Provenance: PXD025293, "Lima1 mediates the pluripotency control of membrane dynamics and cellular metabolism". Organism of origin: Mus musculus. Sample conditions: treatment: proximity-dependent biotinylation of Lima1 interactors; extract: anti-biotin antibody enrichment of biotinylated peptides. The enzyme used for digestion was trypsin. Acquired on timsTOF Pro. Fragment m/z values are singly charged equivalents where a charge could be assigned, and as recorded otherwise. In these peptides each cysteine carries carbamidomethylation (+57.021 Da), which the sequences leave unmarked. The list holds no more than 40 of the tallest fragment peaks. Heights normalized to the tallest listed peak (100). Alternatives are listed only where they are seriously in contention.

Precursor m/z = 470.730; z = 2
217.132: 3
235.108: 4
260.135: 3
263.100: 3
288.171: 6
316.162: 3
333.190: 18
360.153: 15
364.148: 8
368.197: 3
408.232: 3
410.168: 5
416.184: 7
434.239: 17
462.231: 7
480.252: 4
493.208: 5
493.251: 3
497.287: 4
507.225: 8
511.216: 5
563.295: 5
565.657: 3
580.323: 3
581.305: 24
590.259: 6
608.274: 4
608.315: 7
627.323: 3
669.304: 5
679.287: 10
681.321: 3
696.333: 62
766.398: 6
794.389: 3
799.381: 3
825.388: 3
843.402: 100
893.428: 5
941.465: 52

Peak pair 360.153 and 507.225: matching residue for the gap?
For a gap of 147.072, the match is phenylalanine (F), with residue mass 147.068.

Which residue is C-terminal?
Residue: lysine (K).

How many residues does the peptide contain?
7 residues in total.

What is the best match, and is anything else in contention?
1) PFDFTWK	secure

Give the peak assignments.
y2 at 333.190, y3 at 434.239, y4 at 581.305, y5 at 696.333, y6 at 843.402, b3 at 360.153, b4 at 507.225, b5 at 608.274, y2-NH3 at 316.162, y4-H2O at 563.295, y6-H2O at 825.388, b5-H2O at 590.259, a2 at 217.132, internal-FD-CO at 235.108, internal-FD at 263.100, internal-DFT at 364.148, internal-FDF at 410.168, internal-FDFT at 511.216